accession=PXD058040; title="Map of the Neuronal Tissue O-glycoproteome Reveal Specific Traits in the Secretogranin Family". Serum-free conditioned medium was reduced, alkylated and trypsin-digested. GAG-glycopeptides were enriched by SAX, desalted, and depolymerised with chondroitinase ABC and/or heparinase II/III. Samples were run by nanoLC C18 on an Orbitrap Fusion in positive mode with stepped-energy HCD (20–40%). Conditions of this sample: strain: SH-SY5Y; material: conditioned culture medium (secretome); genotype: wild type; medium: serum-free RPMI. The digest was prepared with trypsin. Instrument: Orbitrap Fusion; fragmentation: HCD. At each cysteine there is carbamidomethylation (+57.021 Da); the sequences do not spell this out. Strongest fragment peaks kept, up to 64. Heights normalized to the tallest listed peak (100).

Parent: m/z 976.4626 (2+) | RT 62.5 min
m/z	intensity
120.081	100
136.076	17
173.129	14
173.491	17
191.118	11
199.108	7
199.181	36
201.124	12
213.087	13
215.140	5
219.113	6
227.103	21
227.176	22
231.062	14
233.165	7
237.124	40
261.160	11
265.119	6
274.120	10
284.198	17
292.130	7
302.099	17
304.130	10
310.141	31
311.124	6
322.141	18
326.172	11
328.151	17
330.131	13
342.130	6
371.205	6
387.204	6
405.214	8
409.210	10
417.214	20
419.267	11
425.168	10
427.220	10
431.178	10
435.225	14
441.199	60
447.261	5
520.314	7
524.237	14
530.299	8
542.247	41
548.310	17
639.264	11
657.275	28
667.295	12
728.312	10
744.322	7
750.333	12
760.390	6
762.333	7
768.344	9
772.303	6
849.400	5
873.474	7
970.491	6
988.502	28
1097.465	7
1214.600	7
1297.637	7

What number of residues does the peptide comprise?
Residues: 18.

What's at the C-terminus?
Alanine, A.

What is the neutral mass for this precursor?
Result 1950.911 Da; calc: (m/z − 1.00728) × 2.

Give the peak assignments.
237.124 [y2], 227.176 [b2], 284.198 [b3], 447.261 [b4], 548.310 [b5], 760.390 [b7], 873.474 [b8], 988.502 [b9], 1214.600 [b11], 219.113 [y2-H2O], 530.299 [b5-H2O], 970.491 [b9-H2O], 1297.637 [b12-H2O], 199.181 [a2], 419.267 [a4], 520.314 [a5], 302.099 [DDA internal], 304.130 [GYT-H2O internal], 310.141 [PET-H2O internal], 322.141 [GYT internal], 326.172 [PDL internal], 328.151 [PET internal], 330.131 [VDD internal], 342.130 [DPE internal], 427.220 [TPDL internal], 431.178 [TVDD internal], 435.225 [IGYT internal], 441.199 [PDLD internal], 542.247 [PETVD internal], 657.275 [PETVDD internal], 667.295 [PDLDPE internal], 120.081 [immonium F], 136.076 [immonium Y]

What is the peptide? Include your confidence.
{"IIGYTPDLDPETVDDAFA": "near certain"}

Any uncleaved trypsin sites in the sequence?
No missed sites.

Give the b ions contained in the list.
b2, b3, b4, b5, b7, b8, b9 and b11.